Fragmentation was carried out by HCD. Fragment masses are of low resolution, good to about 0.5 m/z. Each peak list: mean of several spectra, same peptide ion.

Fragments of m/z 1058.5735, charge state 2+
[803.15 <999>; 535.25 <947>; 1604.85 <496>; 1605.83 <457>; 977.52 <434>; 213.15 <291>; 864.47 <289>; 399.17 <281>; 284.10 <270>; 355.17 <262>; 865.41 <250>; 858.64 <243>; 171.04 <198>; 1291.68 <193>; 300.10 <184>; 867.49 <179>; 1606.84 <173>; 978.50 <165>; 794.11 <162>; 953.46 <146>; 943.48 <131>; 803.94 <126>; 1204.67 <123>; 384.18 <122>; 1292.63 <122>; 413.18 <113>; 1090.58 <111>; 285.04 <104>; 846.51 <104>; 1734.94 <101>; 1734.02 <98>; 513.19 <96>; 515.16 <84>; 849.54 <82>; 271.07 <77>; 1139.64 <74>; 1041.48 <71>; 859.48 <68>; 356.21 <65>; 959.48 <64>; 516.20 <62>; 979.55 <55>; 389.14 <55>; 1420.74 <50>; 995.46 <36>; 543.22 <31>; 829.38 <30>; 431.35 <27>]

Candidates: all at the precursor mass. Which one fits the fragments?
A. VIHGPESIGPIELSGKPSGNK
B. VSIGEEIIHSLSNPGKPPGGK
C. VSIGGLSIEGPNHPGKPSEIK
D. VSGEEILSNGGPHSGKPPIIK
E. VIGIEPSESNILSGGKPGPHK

Answer E: VIGIEPSESNILSGGKPGPHK.

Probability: 0.99
Ions assigned: y2 (284.10) | y5 (535.25) | y9 (864.47) | y10 (977.52) | y11 (1090.58) | y12 (1204.67) | y13 (1291.68) | y14 (1420.74) | y16 (1604.85) | y16^2 (803.15) | y17 (1734.02) | y17^2 (867.49) | b2 (213.15) | b11 (1139.64) | y9-H2O (846.51) | y10-H2O (959.48) | y16-H2O^2 (794.11) | y17-H2O^2 (858.64) | y19-H2O^2 (943.48) | a4 (355.17) | y10 13C (978.50) | y13 13C (1292.63) | y16 13C (1605.83) | y17 13C (1734.94)